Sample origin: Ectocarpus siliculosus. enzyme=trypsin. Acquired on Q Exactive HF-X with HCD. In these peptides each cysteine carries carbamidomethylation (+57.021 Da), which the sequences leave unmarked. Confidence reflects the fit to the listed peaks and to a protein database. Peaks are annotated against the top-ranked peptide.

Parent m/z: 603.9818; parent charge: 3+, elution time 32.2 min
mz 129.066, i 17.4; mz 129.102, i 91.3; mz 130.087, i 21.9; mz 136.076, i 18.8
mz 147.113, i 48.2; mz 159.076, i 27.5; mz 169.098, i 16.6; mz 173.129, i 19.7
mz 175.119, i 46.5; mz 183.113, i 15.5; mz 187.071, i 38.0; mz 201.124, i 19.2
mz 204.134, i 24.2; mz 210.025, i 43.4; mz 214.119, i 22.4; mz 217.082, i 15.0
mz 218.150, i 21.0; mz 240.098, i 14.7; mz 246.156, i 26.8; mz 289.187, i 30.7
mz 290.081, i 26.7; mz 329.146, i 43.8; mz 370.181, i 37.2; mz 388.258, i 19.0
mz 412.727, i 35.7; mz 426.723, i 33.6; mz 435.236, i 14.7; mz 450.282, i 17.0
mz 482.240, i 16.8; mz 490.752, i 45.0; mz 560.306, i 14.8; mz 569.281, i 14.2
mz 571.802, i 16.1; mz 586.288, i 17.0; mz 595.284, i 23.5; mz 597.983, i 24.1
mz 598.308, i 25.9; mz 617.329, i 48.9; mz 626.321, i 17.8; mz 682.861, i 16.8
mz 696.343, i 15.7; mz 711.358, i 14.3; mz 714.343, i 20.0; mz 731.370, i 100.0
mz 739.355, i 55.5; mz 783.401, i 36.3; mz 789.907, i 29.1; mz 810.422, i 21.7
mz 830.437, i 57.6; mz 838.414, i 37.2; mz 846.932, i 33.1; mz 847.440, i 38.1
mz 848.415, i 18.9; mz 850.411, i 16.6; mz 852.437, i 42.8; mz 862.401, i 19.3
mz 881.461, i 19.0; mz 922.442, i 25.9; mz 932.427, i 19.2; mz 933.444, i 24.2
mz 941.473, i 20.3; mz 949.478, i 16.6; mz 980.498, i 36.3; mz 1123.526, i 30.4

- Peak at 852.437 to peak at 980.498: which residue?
  The distance between the peaks is 128.061, which fits the residue mass of glutamine (Q), 128.059.

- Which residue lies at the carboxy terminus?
  Lysine, i.e. K.

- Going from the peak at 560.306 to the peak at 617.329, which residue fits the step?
  That is a gap of 57.023, so it matches glycine (G) (residue mass 57.021).

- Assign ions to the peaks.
  y1 +K (147.113) | y2 +A (218.150) | y3 +A (289.187) | y4 +V (388.258) | y6 +GD (560.306) | y7 +G (617.329) | y8 +N (731.370) | y9 +V (830.437) | b4 (450.282) | b6 +CE (739.355) | b6++ (370.181) | b7 +I (852.437) | b7++ (426.723) | b8 +Q (980.498) | b8++ (490.752) | y1-H2O (129.102) | y1-NH3 (130.087) | y2-NH3 (201.124) | y8-NH3 (714.343) | y10-NH3 (941.473) | b2-NH3 (183.113) | b8-NH3++ (482.240) | a6 (711.358) | p-H2O+++ (597.983) | p-NH3+++ (598.308) | internal-VN (214.119) | internal-CE (290.081) | internal-GGDV (329.146)

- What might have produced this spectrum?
  KAHICEIQVNGGDVAAK [0.99]

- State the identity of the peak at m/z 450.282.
  Ion b4 is the peak at m/z 450.282: the first 4 residues (KAHI), charge 1+.